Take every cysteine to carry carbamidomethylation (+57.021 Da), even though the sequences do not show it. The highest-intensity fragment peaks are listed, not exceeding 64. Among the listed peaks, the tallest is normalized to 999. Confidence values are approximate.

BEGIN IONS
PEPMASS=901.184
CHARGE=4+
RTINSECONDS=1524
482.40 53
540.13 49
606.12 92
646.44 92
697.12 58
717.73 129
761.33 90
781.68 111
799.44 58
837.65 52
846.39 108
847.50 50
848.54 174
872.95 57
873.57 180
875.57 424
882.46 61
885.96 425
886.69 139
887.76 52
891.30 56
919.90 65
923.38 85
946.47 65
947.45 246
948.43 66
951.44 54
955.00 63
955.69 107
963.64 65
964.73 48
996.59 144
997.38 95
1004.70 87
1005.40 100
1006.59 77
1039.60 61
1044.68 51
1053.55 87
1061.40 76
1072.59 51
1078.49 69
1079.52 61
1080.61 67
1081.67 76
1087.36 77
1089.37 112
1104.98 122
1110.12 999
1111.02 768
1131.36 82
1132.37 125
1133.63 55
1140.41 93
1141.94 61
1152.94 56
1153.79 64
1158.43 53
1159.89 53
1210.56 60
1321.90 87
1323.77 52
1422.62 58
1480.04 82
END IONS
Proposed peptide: no reliable match
Precursor neutral mass: 3600.707 Da

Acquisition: Species of origin: Homo sapiens. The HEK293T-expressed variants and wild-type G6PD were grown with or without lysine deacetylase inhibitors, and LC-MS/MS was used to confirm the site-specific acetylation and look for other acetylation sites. Conditions of this sample: strain: HEK293T; material: Flag-immunopurified G6PD from cells; genotype: G6PD site-specific acetyl-lysine K386; extract: in-gel trypsin digest of G6PD band. Digestion was done with trypsin. Instrument: LTQ Orbitrap (fragmentation by CID). Fragments were measured at unit resolution, so match them within 0.5 m/z.